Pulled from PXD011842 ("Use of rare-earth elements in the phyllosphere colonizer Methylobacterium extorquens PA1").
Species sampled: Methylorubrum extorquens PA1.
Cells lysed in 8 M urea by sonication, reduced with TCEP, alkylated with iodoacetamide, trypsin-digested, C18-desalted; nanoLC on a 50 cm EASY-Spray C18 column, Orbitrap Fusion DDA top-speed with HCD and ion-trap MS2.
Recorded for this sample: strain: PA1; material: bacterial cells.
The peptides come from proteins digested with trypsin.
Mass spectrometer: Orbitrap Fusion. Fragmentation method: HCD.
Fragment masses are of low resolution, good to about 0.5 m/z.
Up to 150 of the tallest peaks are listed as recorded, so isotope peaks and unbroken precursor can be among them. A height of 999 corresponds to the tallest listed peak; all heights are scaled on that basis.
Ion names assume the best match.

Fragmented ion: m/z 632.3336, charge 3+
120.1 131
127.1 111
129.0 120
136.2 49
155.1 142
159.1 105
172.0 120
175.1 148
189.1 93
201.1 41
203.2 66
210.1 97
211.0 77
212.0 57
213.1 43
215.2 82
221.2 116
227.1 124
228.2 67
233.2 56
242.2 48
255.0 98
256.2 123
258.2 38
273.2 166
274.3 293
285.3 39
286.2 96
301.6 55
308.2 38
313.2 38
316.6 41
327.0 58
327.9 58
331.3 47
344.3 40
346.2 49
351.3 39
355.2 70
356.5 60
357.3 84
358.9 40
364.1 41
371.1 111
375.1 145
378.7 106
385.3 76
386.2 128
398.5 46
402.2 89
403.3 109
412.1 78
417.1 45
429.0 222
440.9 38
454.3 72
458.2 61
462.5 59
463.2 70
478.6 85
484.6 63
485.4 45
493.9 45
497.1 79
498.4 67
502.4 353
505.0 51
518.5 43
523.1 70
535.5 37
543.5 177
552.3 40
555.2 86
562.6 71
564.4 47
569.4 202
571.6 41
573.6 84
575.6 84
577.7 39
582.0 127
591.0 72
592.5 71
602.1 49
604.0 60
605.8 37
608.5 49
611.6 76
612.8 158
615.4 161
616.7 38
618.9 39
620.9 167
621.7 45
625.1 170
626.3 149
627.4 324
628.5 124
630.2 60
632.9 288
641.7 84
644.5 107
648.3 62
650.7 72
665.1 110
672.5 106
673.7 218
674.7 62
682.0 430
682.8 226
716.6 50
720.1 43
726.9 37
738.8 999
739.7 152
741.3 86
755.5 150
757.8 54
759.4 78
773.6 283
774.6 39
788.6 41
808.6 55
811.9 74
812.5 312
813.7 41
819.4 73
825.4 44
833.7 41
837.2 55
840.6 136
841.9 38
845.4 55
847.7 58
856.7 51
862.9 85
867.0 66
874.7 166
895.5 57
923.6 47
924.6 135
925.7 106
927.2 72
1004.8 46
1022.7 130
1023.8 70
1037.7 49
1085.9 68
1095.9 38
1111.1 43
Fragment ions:
- y1+ +R, 175.1
- y5+, 627.4
- y6+ +K, 755.5
- y9++ +C[Carbamidomethyl]GI, 543.5
- y10++ +Y, 625.1
- y11++ +N, 682.0
- y12++ +L, 738.8
- y14++ +TF, 862.9
- y14+++, 575.6
- b2+ +GN, 172.0
- b3+ +T, 273.2
- b2-NH3+, 155.1
- b4-H2O+, 402.2
- b4-NH3+, 403.3
- imm(F), 120.1
- imm(Y), 136.2
- y5+ 13C, 628.5
Rank 1: GNTFLNYC[Carbamidomethyl]GIKPELIR
Confidence in the match: high, 99%
Close rivals: n/a
Formula: C85H135N23O24S; Monoisotopic mass: 1893.9771 Da; Share of listed intensity explained: 24%; Order taken from the database: G1-N2, C8-I10, P12-I15